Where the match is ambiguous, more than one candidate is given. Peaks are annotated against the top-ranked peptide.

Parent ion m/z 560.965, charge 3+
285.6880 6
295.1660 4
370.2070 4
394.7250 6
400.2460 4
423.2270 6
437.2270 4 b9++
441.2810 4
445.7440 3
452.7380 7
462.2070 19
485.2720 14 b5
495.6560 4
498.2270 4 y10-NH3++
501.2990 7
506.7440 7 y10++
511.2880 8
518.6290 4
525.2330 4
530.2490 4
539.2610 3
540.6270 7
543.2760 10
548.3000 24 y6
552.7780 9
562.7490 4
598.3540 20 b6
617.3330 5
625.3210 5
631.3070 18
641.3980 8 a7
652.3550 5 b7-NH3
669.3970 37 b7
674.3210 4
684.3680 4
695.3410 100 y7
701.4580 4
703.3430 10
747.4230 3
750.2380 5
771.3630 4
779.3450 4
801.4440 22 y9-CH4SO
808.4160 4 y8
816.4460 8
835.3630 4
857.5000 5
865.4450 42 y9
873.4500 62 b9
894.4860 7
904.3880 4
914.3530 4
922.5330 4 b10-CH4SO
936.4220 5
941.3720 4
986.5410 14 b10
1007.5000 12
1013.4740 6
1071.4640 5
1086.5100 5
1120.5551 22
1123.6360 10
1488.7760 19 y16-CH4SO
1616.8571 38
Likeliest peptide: KADIGIAM[Oxidation]GIM[Oxidation]GSAVSK
Reliability: 0.90
Theoretical neutral mass: 1679.8586 Da
Matched intensity: 54%
Order taken from the database: K1-G5, G12-K17

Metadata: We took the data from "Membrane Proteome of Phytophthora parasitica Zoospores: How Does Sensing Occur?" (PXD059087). The analysed material came from Phytophthora nicotianae. Conditions of this sample: material: zoospore cell body membrane fraction; time: zoospore stage; medium: V8 liquid medium, then 2% water agar for 7 days, zoospores released in water; extract: membrane-enriched (Mem-PER), SDS-PAGE gel band in-gel tryptic digest. enzyme=trypsin. The instrument used was timsTOF Pro.